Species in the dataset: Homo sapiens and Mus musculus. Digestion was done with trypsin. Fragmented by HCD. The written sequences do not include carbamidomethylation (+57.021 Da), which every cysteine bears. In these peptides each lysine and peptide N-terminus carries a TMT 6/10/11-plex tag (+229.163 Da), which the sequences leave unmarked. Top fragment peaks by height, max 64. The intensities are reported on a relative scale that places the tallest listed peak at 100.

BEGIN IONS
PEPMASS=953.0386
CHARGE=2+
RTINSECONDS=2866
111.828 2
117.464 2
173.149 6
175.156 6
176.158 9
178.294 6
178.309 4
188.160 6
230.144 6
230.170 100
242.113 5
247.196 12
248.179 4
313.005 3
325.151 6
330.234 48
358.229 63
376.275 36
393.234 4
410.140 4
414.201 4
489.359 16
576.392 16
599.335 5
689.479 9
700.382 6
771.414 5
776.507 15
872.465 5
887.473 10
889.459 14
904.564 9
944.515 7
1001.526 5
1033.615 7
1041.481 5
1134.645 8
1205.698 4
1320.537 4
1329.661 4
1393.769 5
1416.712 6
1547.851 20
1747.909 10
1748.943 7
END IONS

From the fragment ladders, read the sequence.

The precursor's neutral mass is 1904.063 Da, given m/z 953.0386 and charge 2+.

y ladder as read from the C-terminus, with water plus a proton (19.018) as the base:
y1 376.275: +357.257 = K(+229.16)
y2 489.359: +113.084 = L/I
y3 576.392: +87.033 = S
y4 689.479: +113.087 = L/I
y5 776.507: +87.028 = S
y6 904.564: +128.057 = Q
y7 1033.615: +129.051 = E
y8 1134.645: +101.030 = T
y9 1205.698: +71.053 = A
y11 1393.769: +188.071 = a gap (could be G + M, or S + T, in either order)
y13 1547.851: +154.082 = a gap (could be G + P, in either order)
The last y ion falls 357.22 short of MH+, which corresponds to Q with the terminal +229.16

The b ions, taken from the N-terminus, build up from a proton (1.007):
b1 358.229: +357.222 = Q with the terminal +229.16
b ion 599.335: +241.106 = residues left unassigned
b ion 700.382: +101.047 = T
b ion 771.414: +71.032 = A
b ion 872.465: +101.051 = T
b ion 1416.712: +544.247 = residues left unassigned
End of the b ladder to MH+ - H2O: 470.35 = a gap (could be K(+229.16) + L/I, in either order)

Given the precursor mass, the b ion at 599.335 and the y ion at 1393.769 break bonds that are 87.03 apart: S

Putting the steps together: Q[gap 154.082]STATEQSLSLK. This is not a full sequence. Read L as L or I.

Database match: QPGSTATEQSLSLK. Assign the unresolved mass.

The gap of 154.082 is PG, calculated 154.074.
The peptide's calculated mass is 1904.062 Da.

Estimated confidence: almost certain, 99%
Peak assignments:
ion	m/z
cleaved tag	230.170
internal PGS	242.113
a1	330.234
b1	358.229
y1	376.275
internal PGSTA	414.201
y2	489.359
y3	576.392
b4	599.335
y4	689.479
b5	700.382
b6	771.414
y5	776.507
b7	872.465
y6	904.564
prec-NH3++	944.515
y7	1033.615
y8	1134.645
y9	1205.698
y11	1393.769
b12	1416.712
y13	1547.851